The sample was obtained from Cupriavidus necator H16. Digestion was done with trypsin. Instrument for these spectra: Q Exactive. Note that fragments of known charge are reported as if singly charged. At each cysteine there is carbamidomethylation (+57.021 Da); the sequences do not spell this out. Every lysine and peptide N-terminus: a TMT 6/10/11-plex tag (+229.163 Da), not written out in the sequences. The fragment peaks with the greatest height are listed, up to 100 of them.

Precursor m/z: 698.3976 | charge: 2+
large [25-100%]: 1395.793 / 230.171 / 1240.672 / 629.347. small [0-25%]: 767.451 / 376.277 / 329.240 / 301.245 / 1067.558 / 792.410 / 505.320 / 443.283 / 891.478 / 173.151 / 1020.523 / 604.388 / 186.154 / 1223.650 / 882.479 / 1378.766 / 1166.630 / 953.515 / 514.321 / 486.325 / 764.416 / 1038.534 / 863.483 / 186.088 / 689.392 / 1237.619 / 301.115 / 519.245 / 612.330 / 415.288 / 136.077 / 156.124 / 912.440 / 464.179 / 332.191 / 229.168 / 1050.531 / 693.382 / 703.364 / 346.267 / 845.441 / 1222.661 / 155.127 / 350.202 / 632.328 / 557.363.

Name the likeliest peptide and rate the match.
{"VNADYVEK": "99%"}

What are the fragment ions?
* 376.28 = y1 +K
* 505.32 = y2 +E
* 604.39 = y3 +V
* 767.45 = y4 +Y
* 882.48 = y5 +D
* 953.52 = y6 +A
* 1067.56 = y7 +N
* 329.24 = b1 +V
* 443.28 = b2 +N
* 514.32 = b3 +A
* 629.35 = b4 +D
* 792.41 = b5 +Y
* 891.48 = b6 +V
* 1020.52 = b7 +E
* 1050.53 = y7-NH3
* 301.25 = a1
* 415.29 = a2
* 486.33 = a3
* 764.42 = a5
* 863.48 = a6
* 689.39 = precursor-H2O^2
* 1395.79 = precursor
* 186.09 = internal NA
* 301.12 = internal NAD
* 464.18 = internal NADY
* 136.08 = imm. Y
* 230.17 = whole tag

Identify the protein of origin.
ATP synthase subunit alpha (atpA, Q0K5M5), residues 304 to 311.

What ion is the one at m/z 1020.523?
m/z 1020.523 is labelled b7, which refers to the first 7 residues (VNADYVE), charge 1+.

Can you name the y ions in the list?
y1, y2, y3, y4, y5, y6 and y7.

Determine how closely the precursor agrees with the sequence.
Theory gives m/z 698.3978; the error is then -0.3 ppm.